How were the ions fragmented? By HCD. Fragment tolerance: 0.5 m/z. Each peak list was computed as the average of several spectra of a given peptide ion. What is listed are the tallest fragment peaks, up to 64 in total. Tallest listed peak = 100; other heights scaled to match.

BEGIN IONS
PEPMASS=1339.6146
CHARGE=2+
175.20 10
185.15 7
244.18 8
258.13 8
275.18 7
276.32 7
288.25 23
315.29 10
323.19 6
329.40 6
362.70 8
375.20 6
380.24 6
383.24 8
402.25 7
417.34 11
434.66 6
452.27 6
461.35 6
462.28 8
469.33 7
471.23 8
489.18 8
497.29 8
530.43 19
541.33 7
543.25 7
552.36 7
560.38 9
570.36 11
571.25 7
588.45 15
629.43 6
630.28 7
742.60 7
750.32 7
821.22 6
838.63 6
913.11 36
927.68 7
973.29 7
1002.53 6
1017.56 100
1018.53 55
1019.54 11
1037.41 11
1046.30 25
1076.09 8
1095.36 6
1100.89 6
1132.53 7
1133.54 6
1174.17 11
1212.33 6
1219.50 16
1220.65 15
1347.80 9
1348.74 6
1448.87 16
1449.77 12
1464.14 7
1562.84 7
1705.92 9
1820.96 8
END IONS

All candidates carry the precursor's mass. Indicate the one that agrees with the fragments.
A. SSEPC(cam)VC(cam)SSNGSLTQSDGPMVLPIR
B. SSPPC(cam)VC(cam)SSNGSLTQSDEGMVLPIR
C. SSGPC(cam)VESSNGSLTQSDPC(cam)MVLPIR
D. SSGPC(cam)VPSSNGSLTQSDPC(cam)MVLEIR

Selected: D, SSGPC(cam)VPSSNGSLTQSDPC(cam)MVLEIR. Match counts for b and y ions: 3 for A, 6 for B, 8 for C and 17 for D.

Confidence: high
Peak assignments: 175.20 = b2 or y1, 288.25 = y2, 329.40 = b4, 417.34 = y3, 461.35 = a5, 471.23 = b5-H2O, 489.18 = b5, 530.43 = y4, 560.38 = a6, 570.36 = b6-H2O, 588.45 = b6, 629.43 = y5, 742.60 = y6-H2O, 1002.53 = a11, 1017.56 = y8, 1018.53 = y8 iso1, 1046.30 = y19++, 1132.53 = y9, 1133.54 = y9 iso1, 1219.50 = y10, 1220.65 = y10 iso1, 1347.80 = y11, 1348.74 = y11 iso1, 1448.87 = y12, 1449.77 = y12 iso1, 1705.92 = y15